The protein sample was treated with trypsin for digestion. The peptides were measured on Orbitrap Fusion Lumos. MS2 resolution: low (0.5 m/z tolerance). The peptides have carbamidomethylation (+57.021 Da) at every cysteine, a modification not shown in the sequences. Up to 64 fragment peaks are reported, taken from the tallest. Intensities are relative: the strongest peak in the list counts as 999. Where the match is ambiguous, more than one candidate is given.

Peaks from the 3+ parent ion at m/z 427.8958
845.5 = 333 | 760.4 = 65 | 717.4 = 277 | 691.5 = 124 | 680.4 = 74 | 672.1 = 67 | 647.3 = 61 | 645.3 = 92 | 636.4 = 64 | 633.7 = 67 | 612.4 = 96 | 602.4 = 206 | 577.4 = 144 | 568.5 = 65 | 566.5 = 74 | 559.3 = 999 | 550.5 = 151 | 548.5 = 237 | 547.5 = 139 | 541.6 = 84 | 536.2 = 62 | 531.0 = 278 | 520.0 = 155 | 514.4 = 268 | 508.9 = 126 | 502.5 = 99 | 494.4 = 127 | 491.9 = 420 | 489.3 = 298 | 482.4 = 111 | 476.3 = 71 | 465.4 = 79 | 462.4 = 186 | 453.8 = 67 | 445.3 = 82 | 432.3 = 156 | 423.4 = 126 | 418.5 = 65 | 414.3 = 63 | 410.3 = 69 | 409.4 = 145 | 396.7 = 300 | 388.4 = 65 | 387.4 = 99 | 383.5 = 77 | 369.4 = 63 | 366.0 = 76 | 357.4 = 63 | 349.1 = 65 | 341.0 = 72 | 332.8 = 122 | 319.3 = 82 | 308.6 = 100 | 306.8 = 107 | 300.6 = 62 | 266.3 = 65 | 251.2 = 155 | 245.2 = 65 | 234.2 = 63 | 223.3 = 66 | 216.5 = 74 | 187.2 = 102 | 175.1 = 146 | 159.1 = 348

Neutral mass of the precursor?
Neutral mass = 3 × (m/z − 1.00728) = 1280.666 Da.

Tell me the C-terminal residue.
Arginine, R.

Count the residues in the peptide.
The peptide is 11 residues long.

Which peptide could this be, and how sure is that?
SVLHKDIGPCR [0.99]

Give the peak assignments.
175.1 (y1) | 432.3 (y3) | 489.3 (y4) | 245.2 (y4++) | 602.4 (y5) | 717.4 (y6) | 845.5 (y7) | 423.4 (y7++) | 491.9 (y8++) | 548.5 (y9++) | 187.2 (b2) | 680.4 (b6) | 341.0 (b6++) | 159.1 (a2)

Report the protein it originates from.
Adhesion G protein-coupled receptor B3 (ADGRB3, A0ABM5GF01), residues 1196 to 1206.